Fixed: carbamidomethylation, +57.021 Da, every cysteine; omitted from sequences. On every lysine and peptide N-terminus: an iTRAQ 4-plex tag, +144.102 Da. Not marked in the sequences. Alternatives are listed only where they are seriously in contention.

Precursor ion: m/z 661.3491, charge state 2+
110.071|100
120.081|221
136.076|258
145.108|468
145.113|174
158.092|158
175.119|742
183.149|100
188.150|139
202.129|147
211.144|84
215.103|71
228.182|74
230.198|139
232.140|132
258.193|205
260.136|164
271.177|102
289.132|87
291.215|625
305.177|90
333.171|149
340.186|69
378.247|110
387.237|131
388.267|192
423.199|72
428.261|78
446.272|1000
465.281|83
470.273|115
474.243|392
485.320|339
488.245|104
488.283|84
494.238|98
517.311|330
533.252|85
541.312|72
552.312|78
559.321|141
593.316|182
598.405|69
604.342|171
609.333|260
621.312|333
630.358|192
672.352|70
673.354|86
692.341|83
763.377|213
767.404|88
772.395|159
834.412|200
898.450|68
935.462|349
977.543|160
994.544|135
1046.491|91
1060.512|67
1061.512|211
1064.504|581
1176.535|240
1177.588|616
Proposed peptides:
#1 IETAAMDGTLR, probability 0.99
PTMs: only the fixed ones
Formula: C52[13C]3H96N15[15N]O19S
Theoretical neutral mass: 1320.6829 Da
Bonds covered: 7 of 10
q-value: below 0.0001
Observed mass: 1320.684 Da
Matched peaks:
* 145.108 = intact tag
* 158.092 = y1-17
* 175.119 = y1
* 230.198 = a1
* 258.193 = b1
* 271.177 = y2-17
* 387.237 = b2
* 428.261 = y4-18
* 446.272 = y4
* 470.273 = b3-18
* 488.283 = b3
* 541.312 = b4-18
* 559.321 = b4
* 630.358 = b5
* 692.341 = y6
* 763.377 = y7
* 834.412 = y8
* 935.462 = y9
* 1046.491 = y10-18
* 1064.504 = y10

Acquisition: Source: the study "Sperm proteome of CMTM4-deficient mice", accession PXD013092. Derived from Mus musculus. Cmtm4 knockout mice made by CRISPR-Cas9 show male infertility. Sperm proteins from pooled knockout and wild-type mice were compared by iTRAQ-labelled quantitative proteomics. Recorded for this sample: material: sperm; itraq mix: Cmtm4 knockout and wild type. Protease for the digest: trypsin. MS used: Q Exactive.